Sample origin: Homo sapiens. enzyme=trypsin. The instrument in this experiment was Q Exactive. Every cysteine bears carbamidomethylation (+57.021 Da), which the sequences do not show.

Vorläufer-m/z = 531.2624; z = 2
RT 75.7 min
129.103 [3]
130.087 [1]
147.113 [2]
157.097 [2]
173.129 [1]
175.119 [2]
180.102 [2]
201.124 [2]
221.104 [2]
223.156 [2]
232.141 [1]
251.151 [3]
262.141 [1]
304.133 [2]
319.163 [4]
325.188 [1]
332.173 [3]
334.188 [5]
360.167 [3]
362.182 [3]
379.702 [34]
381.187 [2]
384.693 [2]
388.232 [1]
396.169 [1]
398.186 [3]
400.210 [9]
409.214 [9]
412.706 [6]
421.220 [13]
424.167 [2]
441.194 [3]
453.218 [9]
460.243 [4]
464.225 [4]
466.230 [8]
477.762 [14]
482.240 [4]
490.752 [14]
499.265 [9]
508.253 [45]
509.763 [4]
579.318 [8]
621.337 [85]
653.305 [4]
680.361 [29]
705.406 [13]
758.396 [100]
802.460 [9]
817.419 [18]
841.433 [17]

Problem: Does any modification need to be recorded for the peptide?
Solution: Yes (carbamylation on the N-terminus and oxidation on M2).

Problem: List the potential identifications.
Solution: (carb)-LM(ox)HLEFGR
Probability: 0.85
Other candidates: anything else (0.15)

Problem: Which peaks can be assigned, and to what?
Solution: y1 (175.12), y2 (232.14), y4 (508.25), y5 (621.34), y6 (758.40), y6^2 (379.70), y7^2 (453.22), b1 (157.10), b2 (304.13), b3 (441.19), y3-NH3 (362.18), y7-CH4SO (841.43), y7-CH4SO^2 (421.22), a1 (129.10), p-CH4SO^2 (499.27), int HL-CO (223.16), int HL (251.15), int M(ox)HL (398.19)

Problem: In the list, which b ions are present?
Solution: b1, b2 and b3.